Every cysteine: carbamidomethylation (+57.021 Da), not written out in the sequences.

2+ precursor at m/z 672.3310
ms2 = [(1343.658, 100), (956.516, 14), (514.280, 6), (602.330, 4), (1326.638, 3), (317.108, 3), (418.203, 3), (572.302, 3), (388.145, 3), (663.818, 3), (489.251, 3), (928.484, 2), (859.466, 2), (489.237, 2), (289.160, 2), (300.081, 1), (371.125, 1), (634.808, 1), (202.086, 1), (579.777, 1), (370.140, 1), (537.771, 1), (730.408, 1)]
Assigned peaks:
b2	202.086
y2	289.160
b3-NH3	300.081
b3	317.108
b4-H2O	370.140
b4-NH3	371.125
b4	388.145
y3	418.203
y4	489.237
y9^2	514.280
y5	602.330
precursor-NH3^2	663.818
y6	730.408
y7	859.466
y8	956.516
precursor	1343.658
Hits:
1) SNDAPEKIAENR (prob. 0.99)
Calculated mass: 1342.6477 Da
Explained intensity: 91%
Cleavages seen: 9 of 11
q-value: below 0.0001
Protein's organism: Brucella abortus
Order taken from the database: S1-N2, N11-R12

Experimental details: Biological source: Brucella abortus. Cells lysed with DDM buffer and sonicated; avidin blocking; MpcA-StrepTag affinity purification on MagStrep XT beads; FASP tryptic digestion; LC-MS/MS on a timsTOF Pro. Sample conditions: material: cell lysate; extract: Strep-tag affinity pull-down of MpcA (MagStrep XT beads). Protein digestion was performed with trypsin. Note that the instrument was timsTOF Pro.